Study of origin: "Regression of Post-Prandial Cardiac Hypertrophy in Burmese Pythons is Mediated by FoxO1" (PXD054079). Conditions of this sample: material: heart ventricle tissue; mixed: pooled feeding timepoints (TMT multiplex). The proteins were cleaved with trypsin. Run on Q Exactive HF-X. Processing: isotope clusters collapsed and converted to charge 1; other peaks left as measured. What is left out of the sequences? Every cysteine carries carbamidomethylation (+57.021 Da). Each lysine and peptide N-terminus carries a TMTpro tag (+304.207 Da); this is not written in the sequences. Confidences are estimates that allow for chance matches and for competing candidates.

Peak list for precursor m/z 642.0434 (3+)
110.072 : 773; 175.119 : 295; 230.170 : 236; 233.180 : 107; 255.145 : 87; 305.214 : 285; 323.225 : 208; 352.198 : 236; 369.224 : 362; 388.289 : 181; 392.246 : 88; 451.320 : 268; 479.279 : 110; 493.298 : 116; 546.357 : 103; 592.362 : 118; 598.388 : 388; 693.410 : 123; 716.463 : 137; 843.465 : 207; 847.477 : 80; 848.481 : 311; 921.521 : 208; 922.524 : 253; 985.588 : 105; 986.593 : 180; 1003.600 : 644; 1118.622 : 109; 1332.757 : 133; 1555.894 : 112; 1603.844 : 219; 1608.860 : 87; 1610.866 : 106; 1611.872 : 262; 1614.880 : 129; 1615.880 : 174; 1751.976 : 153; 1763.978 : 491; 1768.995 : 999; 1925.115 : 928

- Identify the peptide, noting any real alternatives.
  SSITLDW[Oxidation]KPPR - 90%

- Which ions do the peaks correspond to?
  y1	175.119
y2-NH3	255.145
tag ion	305.214
y3-NH3	352.198
y3	369.224
b1	392.246
b2	479.279
b3	592.362
b4	693.410
b6	921.521
y5	1003.600
y6	1118.622
y8	1332.757
b8	1555.894

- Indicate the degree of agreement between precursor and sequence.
  Taking 642.0431 as the calculated m/z, the error equals +0.5 ppm.

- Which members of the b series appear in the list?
  b1, b2, b3, b4, b6 and b8.

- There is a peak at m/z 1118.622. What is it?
  m/z 1118.622 corresponds to y6, i.e. the last 6 residues (DWKPPR), charge 1+.